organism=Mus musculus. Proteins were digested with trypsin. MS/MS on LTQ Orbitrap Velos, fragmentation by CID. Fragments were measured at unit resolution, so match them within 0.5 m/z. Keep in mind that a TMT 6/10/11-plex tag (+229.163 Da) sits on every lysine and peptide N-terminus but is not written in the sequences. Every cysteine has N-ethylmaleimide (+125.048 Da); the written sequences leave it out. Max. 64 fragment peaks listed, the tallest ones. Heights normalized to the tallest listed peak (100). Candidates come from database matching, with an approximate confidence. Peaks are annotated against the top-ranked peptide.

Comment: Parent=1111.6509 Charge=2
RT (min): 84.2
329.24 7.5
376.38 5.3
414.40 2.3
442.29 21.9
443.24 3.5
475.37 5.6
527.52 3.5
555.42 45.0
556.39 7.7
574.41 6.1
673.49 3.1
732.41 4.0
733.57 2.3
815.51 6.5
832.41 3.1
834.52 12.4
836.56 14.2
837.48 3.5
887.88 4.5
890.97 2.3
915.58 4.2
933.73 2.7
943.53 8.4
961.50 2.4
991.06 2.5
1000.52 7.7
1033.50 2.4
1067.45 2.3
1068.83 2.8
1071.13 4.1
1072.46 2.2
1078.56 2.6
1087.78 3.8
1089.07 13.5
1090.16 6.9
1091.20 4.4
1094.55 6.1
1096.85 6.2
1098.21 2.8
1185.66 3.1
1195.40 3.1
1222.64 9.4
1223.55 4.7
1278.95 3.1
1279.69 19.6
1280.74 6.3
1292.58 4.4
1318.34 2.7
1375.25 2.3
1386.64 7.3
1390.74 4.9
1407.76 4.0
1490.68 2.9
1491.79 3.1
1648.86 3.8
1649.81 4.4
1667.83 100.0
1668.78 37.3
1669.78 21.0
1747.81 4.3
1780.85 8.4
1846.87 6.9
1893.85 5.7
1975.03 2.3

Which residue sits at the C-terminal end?
Lysine, symbol K.

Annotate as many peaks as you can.
1667.83 -> y13, 555.42 -> b3, 1668.78 -> y13 13C, 442.29 -> b2, 1279.69 -> y10, 836.56 -> y5, 834.52 -> y13^2, 1222.64 -> y9, 943.53 -> b6, 1780.85 -> y14, 1000.52 -> b7, 329.24 -> b1, 1386.64 -> b11, 1846.87 -> b15, 815.51 -> b5, 1280.74 -> y10 13C, 574.41 -> y3, 475.37 -> y2, 376.38 -> y1, 1390.74 -> y11-17, 1223.55 -> y9 13C, 1649.81 -> y13-18, 1747.81 -> b14, 915.58 -> a6, 1407.76 -> y11, 1648.86 -> b13, 837.48 -> y5 13C, 527.52 -> a3, 443.24 -> b2 13C, 673.49 -> y4, 890.97 -> y14^2, 414.40 -> a2

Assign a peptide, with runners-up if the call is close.
VLIPYQGPSSDYVVVK (firm)

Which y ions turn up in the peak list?
y1, y2, y3, y4, y5, y9, y10, y11, y13 and y14.

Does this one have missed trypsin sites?
None were missed.

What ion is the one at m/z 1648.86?
Peak at m/z 1648.86, assigned b13: the first 13 residues (VLIPYQGPSSDYV), charge 1+.

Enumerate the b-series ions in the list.
b1, b2, b3, b5, b6, b7, b11, b13, b14 and b15.